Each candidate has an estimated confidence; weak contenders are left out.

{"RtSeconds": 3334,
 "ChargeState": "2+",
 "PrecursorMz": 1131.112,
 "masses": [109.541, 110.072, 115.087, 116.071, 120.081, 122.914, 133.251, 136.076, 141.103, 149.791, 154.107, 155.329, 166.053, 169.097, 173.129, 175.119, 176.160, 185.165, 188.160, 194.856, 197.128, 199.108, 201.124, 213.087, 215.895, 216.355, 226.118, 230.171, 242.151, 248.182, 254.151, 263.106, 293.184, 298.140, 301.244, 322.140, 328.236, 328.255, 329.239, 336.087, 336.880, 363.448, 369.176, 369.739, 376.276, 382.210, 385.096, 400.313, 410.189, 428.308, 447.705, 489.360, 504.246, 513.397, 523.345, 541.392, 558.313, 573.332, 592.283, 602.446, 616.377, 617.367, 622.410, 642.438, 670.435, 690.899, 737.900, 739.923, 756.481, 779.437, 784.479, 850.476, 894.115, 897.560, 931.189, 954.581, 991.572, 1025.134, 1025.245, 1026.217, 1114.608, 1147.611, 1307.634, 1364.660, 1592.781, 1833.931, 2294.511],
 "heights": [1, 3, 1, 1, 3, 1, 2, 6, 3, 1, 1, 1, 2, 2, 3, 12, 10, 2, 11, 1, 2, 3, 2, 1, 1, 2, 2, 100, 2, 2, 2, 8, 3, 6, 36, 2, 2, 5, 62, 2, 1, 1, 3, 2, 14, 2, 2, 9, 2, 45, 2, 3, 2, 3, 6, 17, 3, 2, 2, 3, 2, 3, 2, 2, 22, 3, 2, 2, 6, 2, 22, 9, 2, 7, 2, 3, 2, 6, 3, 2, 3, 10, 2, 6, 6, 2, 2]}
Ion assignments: 175.119 y1, 616.377 y5, 779.437 y6, 850.476 y7, 1147.611 y10, 1307.634 y11, 1364.660 y12, 1833.931 y16, 329.239 b1, 428.308 b2, 541.392 b3, 670.435 b4, 784.479 b5, 897.560 b6, 954.581 b7, 1114.608 b8, 301.244 a1, 400.313 a2, 513.397 a3, 642.438 a4, 756.481 a5, 141.103 internal PA-28, 169.097 internal PA, 173.129 internal SL-28, 201.124 internal SL, 242.151 internal LQ, 298.140 internal PAE, 322.140 internal AYS, 369.176 internal PAEA, 136.076 Y immonium, 230.171 intact tag
Top hit: [TMT6plex]-VVLENIGC[Carbamidomethyl]PAEAYSLQLR [very high]
Molecular formula: C97[13C]4H166N25[15N]O30S | Calculated mass: 2260.2088 Da | Bonds covered: 12 of 17 | Protein match: Apolipoprotein N (Apon, G3X9D6) | Protein's organism: Mus musculus | Precursor neutral mass: 2260.209 Da | Order taken from the database: P9-E11, S14-L17

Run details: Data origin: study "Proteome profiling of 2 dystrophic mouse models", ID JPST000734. In terms of species, the sample is from Mus musculus. Recorded for this sample: strain: C57BL/6 background; material: tibialis anterior muscle; health: mixed: healthy and Duchenne muscular dystrophy models; multiplexed genotypes: wild type, mdx, mdx52 (3 mice each); fraction: IEF fraction 49. Digestion: trypsin. Acquired on Q Exactive with HCD.